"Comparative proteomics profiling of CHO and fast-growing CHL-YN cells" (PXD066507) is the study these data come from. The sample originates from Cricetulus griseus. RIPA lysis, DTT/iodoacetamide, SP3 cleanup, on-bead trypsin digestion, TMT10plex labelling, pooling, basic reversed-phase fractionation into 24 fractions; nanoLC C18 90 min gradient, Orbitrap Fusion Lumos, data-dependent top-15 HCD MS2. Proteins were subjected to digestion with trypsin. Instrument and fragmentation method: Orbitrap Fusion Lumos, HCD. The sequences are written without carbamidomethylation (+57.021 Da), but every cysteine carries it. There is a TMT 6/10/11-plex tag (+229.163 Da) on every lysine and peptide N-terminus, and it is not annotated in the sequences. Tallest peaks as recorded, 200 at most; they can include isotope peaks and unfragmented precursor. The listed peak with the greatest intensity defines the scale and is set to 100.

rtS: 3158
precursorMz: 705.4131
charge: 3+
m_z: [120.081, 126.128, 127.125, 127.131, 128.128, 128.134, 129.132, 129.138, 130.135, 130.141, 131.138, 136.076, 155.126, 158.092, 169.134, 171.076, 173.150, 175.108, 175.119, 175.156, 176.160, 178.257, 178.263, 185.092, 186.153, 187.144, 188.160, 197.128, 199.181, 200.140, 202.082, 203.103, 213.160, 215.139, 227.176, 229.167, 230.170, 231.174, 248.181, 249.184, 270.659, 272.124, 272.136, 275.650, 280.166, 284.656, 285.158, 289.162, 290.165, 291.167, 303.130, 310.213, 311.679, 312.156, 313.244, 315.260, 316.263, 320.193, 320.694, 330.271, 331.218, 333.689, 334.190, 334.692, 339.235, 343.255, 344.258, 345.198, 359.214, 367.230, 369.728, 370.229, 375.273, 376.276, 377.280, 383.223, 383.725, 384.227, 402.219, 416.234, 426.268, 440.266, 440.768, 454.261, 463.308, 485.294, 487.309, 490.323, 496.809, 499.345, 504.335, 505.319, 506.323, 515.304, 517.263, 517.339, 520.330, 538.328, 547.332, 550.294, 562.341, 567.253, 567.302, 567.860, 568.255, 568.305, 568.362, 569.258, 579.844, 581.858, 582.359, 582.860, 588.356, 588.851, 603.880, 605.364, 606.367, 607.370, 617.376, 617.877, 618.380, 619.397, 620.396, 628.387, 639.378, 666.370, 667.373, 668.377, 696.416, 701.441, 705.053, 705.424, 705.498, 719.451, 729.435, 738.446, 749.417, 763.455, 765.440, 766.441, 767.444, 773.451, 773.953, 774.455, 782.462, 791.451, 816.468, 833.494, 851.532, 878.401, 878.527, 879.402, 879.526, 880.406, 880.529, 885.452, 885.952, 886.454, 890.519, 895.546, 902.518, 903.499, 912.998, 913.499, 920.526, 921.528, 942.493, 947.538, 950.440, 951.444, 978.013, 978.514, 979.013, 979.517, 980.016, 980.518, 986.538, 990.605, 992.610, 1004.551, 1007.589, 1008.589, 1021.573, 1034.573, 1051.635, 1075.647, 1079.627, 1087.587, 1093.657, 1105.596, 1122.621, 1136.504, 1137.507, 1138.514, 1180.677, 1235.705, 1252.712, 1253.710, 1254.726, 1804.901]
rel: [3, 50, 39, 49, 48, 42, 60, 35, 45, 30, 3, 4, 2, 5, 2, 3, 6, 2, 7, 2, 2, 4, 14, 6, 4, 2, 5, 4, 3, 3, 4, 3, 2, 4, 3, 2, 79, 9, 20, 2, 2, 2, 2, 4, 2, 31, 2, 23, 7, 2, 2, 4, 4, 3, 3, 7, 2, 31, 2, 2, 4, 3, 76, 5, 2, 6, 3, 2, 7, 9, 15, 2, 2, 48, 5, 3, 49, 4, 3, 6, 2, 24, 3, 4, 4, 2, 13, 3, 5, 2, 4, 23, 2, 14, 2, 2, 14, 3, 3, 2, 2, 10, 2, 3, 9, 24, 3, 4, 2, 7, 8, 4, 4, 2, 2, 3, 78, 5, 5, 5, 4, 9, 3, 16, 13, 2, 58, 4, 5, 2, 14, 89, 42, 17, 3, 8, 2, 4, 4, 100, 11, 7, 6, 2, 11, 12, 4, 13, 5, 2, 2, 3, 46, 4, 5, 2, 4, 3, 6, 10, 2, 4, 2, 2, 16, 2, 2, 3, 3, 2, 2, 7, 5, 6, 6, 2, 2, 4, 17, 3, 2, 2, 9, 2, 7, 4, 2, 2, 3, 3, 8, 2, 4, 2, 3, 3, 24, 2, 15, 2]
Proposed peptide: HSNVVILTTSNITEK
Confidence: 0.99
Modified residues: only the fixed ones
Formula: C87[13C]8H162N22[15N]2O29
Calculated mass: 2113.2149 Da
Mass error: +1.2 ppm
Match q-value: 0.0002
Neutral mass: 2113.217 Da
Residues the ladder does not order: none
Annotated peaks: 766.441 [b5]; 230.170 [intact tag]; 606.367 [y3]; 334.190 [b4^2]; 129.132 [reporter ion]; 667.373 [b4]; 126.128 [reporter ion]; 127.131 [reporter ion]; 383.725 [b5^2]; 376.276 [y1]; 128.128 [reporter ion]; 879.526 [b6]; 130.135 [reporter ion]; 128.134 [reporter ion]; 127.125 [reporter ion]; 129.138 [reporter ion]; 284.656 [b3^2]; 130.141 [reporter ion]; 440.266 [b6^2]; 568.305 [b3]; 505.319 [y2]; 992.610 [b7]; 719.451 [y4]; 920.526 [y6]; 833.494 [y5]; 639.378 [a4]; 487.309 [y2-H2O]; 767.444 [b5 M+1]; 1021.573 [y7]; 367.230 [b1]; 231.174 [intact tag M+1]; 738.446 [a5]; 1122.621 [y8]; 185.092 [int TT-H2O]; 334.692 [b4^2 M+1]; 496.809 [b7^2]; 880.529 [b6 M+1]; 377.280 [y1 M+1]; 607.370 [y3 M+1]; 851.532 [a6]; 454.261 [b2]; 384.227 [b5^2 M+1]; 197.128 [int LT-H2O]; 668.377 [b4 M+1]; 1075.647 [b8-H2O]; 202.082 [int SN]; 275.650 [b3-H2O^2]; 215.139 [int LT]; 903.499 [y6-NH3]; 588.356 [y3-H2O]; 816.468 [y5-NH3]; 547.332 [b8^2]; 1105.596 [y8-NH3]; 538.328 [b8-H2O^2]; 1004.551 [y7-NH3]; 203.103 [int TT]; 131.138 [reporter ion]; 227.176 [int IL]; 1093.657 [b8]; 1235.705 [y9]; 440.768 [b6^2 M+1]; 199.181 [int IL-CO]; 426.268 [a2]; 701.441 [y4-H2O]; 303.130 [int TSN]; 902.518 [y6-H2O]; 550.294 [b3-H2O]; 339.235 [a1]; 187.144 [int LT-CO]; 175.108 [int TT-CO]; 921.528 [y6 M+1]; 213.160 [int VI]; 285.158 [b3^2 M+1]; 749.417 [b5-NH3]; 506.323 [y2 M+1]
Probable second peptide in the scan: IFQKGEAPVDYDGGR/3 at m/z 704.05, with 175.119 [y1]; 289.162 [y3]; 490.323 [b2]; 567.253 [y5]; 618.380 [b3]; 878.401 [y8]